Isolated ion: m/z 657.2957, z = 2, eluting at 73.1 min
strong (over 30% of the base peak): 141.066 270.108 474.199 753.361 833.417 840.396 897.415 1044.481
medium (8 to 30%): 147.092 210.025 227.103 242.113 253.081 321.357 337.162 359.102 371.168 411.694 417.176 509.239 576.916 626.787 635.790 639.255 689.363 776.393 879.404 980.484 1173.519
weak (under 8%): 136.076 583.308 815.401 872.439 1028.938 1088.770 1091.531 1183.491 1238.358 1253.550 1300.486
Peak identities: y5 at 509.239, y7 +PF at 753.361, y8 +S at 840.396, y9 +G at 897.415, y10 +F at 1044.481, y11 +E at 1173.519, b1 +[+43.0058]-P at 141.066, b2 +E at 270.108, b3 +F at 417.176, b4 +G at 474.199, y7-CH4SO at 689.363, y8-CH4SO at 776.393, y8-H2O²⁺ at 411.694, y9-CH4SO at 833.417, y9-H2O at 879.404, y10-CH4SO at 980.484, a2 at 242.113
Likeliest peptide: [+43.0058]-PEFGSPFSGM[+15.9949]AK [0.80]
Precursor neutral mass: 1312.577 Da

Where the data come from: Organism(s): Dehalococcoides mccartyi CBDB1. Conditions of this sample: strain: CBDB1; material: cells; medium: carbonate-buffered synthetic medium with acetate, hydrogen and 1,2,3-trichlorobenzene. The digest was prepared with trypsin.